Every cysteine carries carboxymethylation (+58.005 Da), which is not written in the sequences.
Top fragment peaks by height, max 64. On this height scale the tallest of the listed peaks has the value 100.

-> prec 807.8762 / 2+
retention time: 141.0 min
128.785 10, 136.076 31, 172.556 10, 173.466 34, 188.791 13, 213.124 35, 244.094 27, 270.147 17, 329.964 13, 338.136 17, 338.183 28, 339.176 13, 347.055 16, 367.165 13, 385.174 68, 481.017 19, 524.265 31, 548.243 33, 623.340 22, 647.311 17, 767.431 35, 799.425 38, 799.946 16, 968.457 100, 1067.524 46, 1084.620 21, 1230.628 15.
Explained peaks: y7 = 968.457; b4 = 385.174; y8 = 1067.524; b2 = 213.124; b5 = 548.243; y3 = 524.265; imm Y = 136.076; y2 = 338.183; internal AGD = 244.094; y4 = 623.340; b3 = 270.147; b6 = 647.311; b4-H2O = 367.165
ID: [+27.9949]-IAGDYVSEEVWYR
Posterior probability: 0.90
Also possible: n/a
Modified residues: formylation on the N-terminus | Calculated mass: 1613.7362 Da | Precursor mass error: +1.0 ppm | Share of listed intensity explained: 63% | Cleavages seen: 8 of 12

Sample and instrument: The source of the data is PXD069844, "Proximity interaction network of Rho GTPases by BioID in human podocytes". The sample analysed here came from Homo sapiens. Sample conditions: material: immortalized podocytes, streptavidin pulldown; treatment: BioID bait Rac1; genotype: wild type. The proteins were cleaved with trypsin. Instrument: Orbitrap Fusion.